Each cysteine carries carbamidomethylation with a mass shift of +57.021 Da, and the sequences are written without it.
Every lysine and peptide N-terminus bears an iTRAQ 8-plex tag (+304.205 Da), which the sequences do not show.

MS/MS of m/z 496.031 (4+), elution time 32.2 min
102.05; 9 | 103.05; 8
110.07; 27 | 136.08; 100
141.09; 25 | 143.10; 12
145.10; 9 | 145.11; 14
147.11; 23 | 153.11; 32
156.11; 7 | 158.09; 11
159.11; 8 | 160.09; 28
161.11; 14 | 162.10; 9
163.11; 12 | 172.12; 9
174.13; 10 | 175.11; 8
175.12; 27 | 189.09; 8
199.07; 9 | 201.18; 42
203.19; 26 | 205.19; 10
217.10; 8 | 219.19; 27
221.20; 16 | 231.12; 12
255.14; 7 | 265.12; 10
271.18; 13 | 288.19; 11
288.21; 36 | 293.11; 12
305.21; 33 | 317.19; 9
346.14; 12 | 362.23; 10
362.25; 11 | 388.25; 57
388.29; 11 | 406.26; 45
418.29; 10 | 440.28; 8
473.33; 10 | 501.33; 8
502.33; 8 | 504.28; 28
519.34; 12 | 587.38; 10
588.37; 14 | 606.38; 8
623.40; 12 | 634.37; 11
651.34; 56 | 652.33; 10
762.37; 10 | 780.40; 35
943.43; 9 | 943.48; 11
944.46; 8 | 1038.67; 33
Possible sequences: {"TLSKYEFSEIR": 0.99}
PTMs: only the fixed ones; Chemical formula: C76[13C]14H145N21[15N]2O26; Monoisotopic mass: 1980.1142 Da; Cleavages seen: 8 of 10; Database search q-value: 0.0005; From protein: Protein disulfide isomerase Creld2 (Creld2, Q9CYA0); Protein positions: 62-72; Organism: Mus musculus; Measured neutral mass: 1980.095 Da; Order not fixed by the main ion series: S8-E9, I10-R11
Peak labels: 288.21: y2; 504.28: y4; 651.34: y5; 780.40: y6; 943.43: y7; 406.26: b1; 519.34: b2; 606.38: b3; 1038.67: b4; 158.09: y1-NH3; 271.18: y2-NH3; 762.37: y6-H2O; 501.33: b2-H2O; 588.37: b3-H2O; 102.05: Imm-E; 136.08: Imm-Y

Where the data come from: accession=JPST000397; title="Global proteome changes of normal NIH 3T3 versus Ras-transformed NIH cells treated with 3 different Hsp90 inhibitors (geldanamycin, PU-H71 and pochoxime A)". The material is from Mus musculus. Protein cleavage by trypsin. MS/MS acquired on TripleTOF 5600.